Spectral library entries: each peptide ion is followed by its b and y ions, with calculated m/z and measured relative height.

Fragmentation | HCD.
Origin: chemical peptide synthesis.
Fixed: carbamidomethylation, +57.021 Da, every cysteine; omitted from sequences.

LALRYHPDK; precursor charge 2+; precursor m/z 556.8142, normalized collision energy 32
• 147.113 22.0 "y1"
• 185.128 6.0 "b2"
• 262.140 21.0 "y2"
• 359.193 83.0 "y3"
• 377.722 11.0 "b6 2+"
• 426.248 3.0 "b7 2+"
• 454.314 10.0 "b4"
• 464.754 2.0 "y7 2+"
• 483.761 48.0 "b8 2+"
• 496.251 2.0 "y4"
• 500.272 6.0 "y8 2+"
• 617.377 7.0 "b5"
• 659.315 2.0 "y5"
• 754.436 100.0 "b6"
• 815.416 2.0 "y6"
• 928.500 4.0 "y7"
• 966.516 8.0 "b8"
• 999.537 3.0 "y8"

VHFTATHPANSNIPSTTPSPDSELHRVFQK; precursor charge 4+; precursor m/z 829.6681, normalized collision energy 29
• 147.113 1.0 "y1"
• 237.135 49.0 "b2"
• 275.171 2.0 "y2"
• 384.203 12.0 "b3"
• 397.701 3.0 "b7 2+"
• 422.240 4.0 "y3"
• 481.746 2.0 "b9 2+"
• 485.251 2.0 "b4"
• 538.767 4.0 "b10 2+"
• 556.288 2.0 "b5"
• 559.278 2.0 "b16 3+"
• 572.317 7.0 "y9 2+"
• 582.283 4.0 "b11 2+"
• 625.311 5.0 "b18 3+"
• 639.305 39.0 "b12 2+"
• 642.662 11.0 "y17 3+"
• 657.336 2.0 "b6"
• 677.409 4.0 "y5"
• 678.357 9.0 "y11 2+"
• 695.847 26.0 "b13 2+"
• 721.873 2.0 "y12 2+"
• 744.373 1.0 "b14 2+"
• 770.399 33.0 "y13 2+"
• 794.394 9.0 "b7"
• 814.468 4.0 "y6"
• 820.923 12.0 "y14 2+"
• 841.426 5.0 "y23 3+"
• 871.447 10.0 "y15 2+"
• 880.421 2.0 "b25 3+"
• 891.447 4.0 "b8"
• 914.963 10.0 "y16 2+"
• 927.552 3.0 "y7"
• 932.455 2.0 "b26 3+"
• 962.484 2.0 "b9"
• 963.489 100.0 "y17 2+"
• 965.478 3.0 "b27 3+"
• 978.156 4.0 "y27 3+"
• 1020.031 3.0 "y18 2+"
• 1027.179 18.0 "y28 3+"
• 1076.527 1.0 "b10"
• 1077.053 2.0 "y19 2+"
• 1120.569 3.0 "y20 2+"
• 1143.627 5.0 "y9"
• 1177.590 3.0 "y21 2+"
• 1261.635 6.0 "y23 2+"
• 1277.602 6.0 "b12"
• 1330.165 1.0 "y24 2+"
• 1355.707 6.0 "y11"
• 1390.686 11.0 "b13"
• 1442.739 3.0 "y12"
• 1539.791 12.0 "y13"

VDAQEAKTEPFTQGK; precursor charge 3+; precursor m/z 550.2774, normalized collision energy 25
• 204.134 2.0 "y2"
• 215.103 27.0 "b2"
• 286.140 5.0 "b3"
• 332.193 2.0 "y3"
• 339.184 26.0 "y6 2+"
• 414.198 2.0 "b4"
• 422.214 1.0 "b8 2+"
• 433.241 5.0 "y4"
• 486.735 7.0 "b9 2+"
• 518.277 3.0 "y9 2+"
• 543.241 3.0 "b5"
• 553.796 10.0 "y10 2+"
• 580.309 4.0 "y5"
• 614.278 3.0 "b6"
• 618.317 21.0 "y11 2+"
• 677.362 38.0 "y6"
• 682.346 17.0 "y12 2+"
• 717.865 91.0 "y13 2+"
• 742.373 2.0 "b7"
• 775.378 100.0 "y14 2+"
• 806.404 2.0 "y7"
• 843.421 2.0 "b8"
• 907.452 6.0 "y8"
• 972.463 6.0 "b9"
• 1035.547 2.0 "y9"
• 1106.584 2.0 "y10"

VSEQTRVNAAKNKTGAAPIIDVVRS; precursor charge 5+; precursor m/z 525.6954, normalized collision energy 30
• 106.050 2.0 "y1"
• 187.108 17.0 "b2"
• 230.648 2.0 "y4 2+"
• 262.151 4.0 "y2"
• 288.161 2.0 "y5 2+"
• 344.703 5.0 "y6 2+"
• 351.182 1.0 "b6 2+"
• 361.219 29.0 "y3"
• 457.738 2.0 "b8 2+"
• 460.288 29.0 "y4"
• 493.257 3.0 "b9 2+"
• 575.315 100.0 "y5"
• 576.311 42.0 "b17 3+"
• 608.662 21.0 "b18 3+"
• 646.357 14.0 "b19 3+"
• 688.399 29.0 "y6"
• 701.358 1.0 "b6"
• 722.394 4.0 "b21 3+"
• 755.417 4.0 "b22 3+"
• 800.426 1.0 "b7"
• 801.483 3.0 "y7"
• 828.445 2.0 "b16 2+"
• 863.963 15.0 "b17 2+"
• 969.032 3.0 "b19 2+"
• 1056.543 1.0 "b10"

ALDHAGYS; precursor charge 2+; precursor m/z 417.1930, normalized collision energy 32
• 106.050 100.0 "y1"
• 185.128 11.0 "b2"
• 269.113 9.0 "y2"
• 325.132 4.0 "y6 2+"
• 437.214 30.0 "b4"
• 508.251 23.0 "b5"
• 534.231 7.0 "y5"
• 565.273 66.0 "b6"
• 649.258 24.0 "y6"
• 728.336 15.0 "b7"
• 762.342 11.0 "y7"

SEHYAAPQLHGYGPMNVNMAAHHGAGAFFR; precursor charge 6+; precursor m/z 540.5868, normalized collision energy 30
• 175.119 10.0 "y1"
• 217.082 2.0 "b2"
• 294.624 3.0 "b5 2+"
• 322.187 4.0 "y2"
• 334.679 4.0 "y6 2+"
• 354.141 13.0 "b3"
• 431.720 13.0 "y8 2+"
• 469.256 3.0 "y3"
• 471.218 5.0 "b13 3+"
• 500.249 14.0 "y9 2+"
• 517.204 8.0 "b4"
• 535.768 12.0 "y10 2+"
• 540.293 58.0 "y4"
• 571.286 30.0 "y11 2+"
• 588.241 21.0 "b5"
• 596.281 3.0 "b11 2+"
• 597.314 9.0 "y5"
• 636.806 27.0 "y12 2+"
• 659.278 19.0 "b6"
• 668.352 10.0 "y6"
• 677.812 9.0 "b12 2+"
• 693.828 42.0 "y13 2+"
• 706.323 100.0 "b13 2+"
• 725.373 45.0 "y7"
• 743.362 12.0 "y14 2+"
• 800.383 9.0 "y15 2+"
• 820.370 12.0 "b15 2+"
• 862.432 36.0 "y8"
• 877.391 8.0 "b16 2+"
• 999.491 5.0 "y9"
• 1141.565 3.0 "y11"

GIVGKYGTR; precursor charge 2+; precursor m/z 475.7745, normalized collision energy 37
• 171.113 24.0 "b2"
• 175.119 30.0 "y1"
• 270.181 2.0 "b3"
• 276.167 2.0 "y2"
• 312.677 5.0 "y5 2+"
• 333.188 13.0 "y3"
• 341.188 13.0 "y6 2+"
• 390.722 15.0 "y7 2+"
• 496.251 50.0 "y4"
• 624.346 15.0 "y5"
• 681.368 100.0 "y6"
• 780.436 53.0 "y7"

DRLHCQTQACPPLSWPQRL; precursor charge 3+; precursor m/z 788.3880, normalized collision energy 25
• 405.687 5.0 "b6 2+"
• 456.211 5.0 "b7 2+"
• 498.785 5.0 "y8 2+"
• 513.314 18.0 "y4"
• 520.241 25.0 "b8 2+"
• 522.278 8.0 "b4"
• 547.311 100.0 "y9 2+"
• 555.759 41.0 "b9 2+"
• 635.774 62.0 "b10 2+"
• 682.309 3.0 "b5"
• 684.301 5.0 "b11 2+"
• 699.394 8.0 "y5"
• 786.426 14.0 "y6"
• 789.369 8.0 "b13 2+"
• 810.368 4.0 "b6"
• 832.885 5.0 "b14 2+"
• 899.510 4.0 "y7"
• 911.415 4.0 "b7"
• 996.562 23.0 "y8"
• 1093.615 56.0 "y9"
• 1110.511 8.0 "b9"
• 1253.646 6.0 "y10"
• 1270.542 16.0 "b10"
• 1324.683 4.0 "y11"

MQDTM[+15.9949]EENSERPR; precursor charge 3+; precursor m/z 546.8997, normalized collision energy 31
• 175.119 1.0 "y1"
• 260.106 17.0 "b2"
• 272.172 5.0 "y2"
• 375.133 5.0 "b3"
• 379.699 6.0 "y6 2+"
• 428.273 5.0 "y3"
• 444.220 7.0 "y7 2+"
• 508.741 10.0 "y8 2+"
• 582.259 9.0 "y9 2+"
• 632.783 32.0 "y10 2+"
• 690.296 100.0 "y11 2+"
• 754.326 38.0 "y12 2+"
• 758.390 1.0 "y6"

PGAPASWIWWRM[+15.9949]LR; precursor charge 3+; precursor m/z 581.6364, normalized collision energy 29
• 155.081 47.0 "b2"
• 175.119 4.0 "y1"
• 226.119 46.0 "b3"
• 323.171 2.0 "b4"
• 394.208 1.0 "b5"
• 631.834 3.0 "y8 2+"
• 667.320 1.0 "b7"
• 675.350 9.0 "y9 2+"
• 710.869 11.0 "y10 2+"
• 759.395 100.0 "y11 2+"
• 780.404 1.0 "b8"
• 794.914 22.0 "y12 2+"
• 823.425 73.0 "y13 2+"

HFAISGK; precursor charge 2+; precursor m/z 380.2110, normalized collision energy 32
• 147.113 44.0 "y1"
• 204.134 56.0 "y2"
• 285.135 100.0 "b2"
• 291.166 88.0 "y3"
• 356.172 46.0 "b3"
• 404.250 33.0 "y4"
• 469.256 20.0 "b4"
• 475.287 35.0 "y5"
• 556.288 4.0 "b5"
• 613.309 5.0 "b6"
• 622.356 39.0 "y6"

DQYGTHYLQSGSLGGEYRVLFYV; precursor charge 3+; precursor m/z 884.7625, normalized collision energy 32
• 118.086 19.0 "y1"
• 244.093 44.0 "b2"
• 281.150 100.0 "y2"
• 407.156 8.0 "b3"
• 428.218 7.0 "y3"
• 553.749 7.0 "b9 2+"
• 565.225 7.0 "b5"
• 669.291 8.0 "b12 2+"
• 702.284 17.0 "b6"
• 796.472 8.0 "y6"
• 865.348 26.0 "b7"
• 959.535 16.0 "y7"
• 978.432 24.0 "b8"
• 1006.958 25.0 "b18 2+"
• 1056.493 28.0 "b19 2+"
• 1106.490 16.0 "b9"
• 1113.035 52.0 "b20 2+"
• 1145.599 16.0 "y9"
• 1186.569 35.0 "b21 2+"
• 1202.620 51.0 "y10"
• 1268.101 7.0 "b22 2+"
• 1269.127 7.0 "y22 2+"
• 1315.704 9.0 "y11"
• 1337.576 8.0 "b12"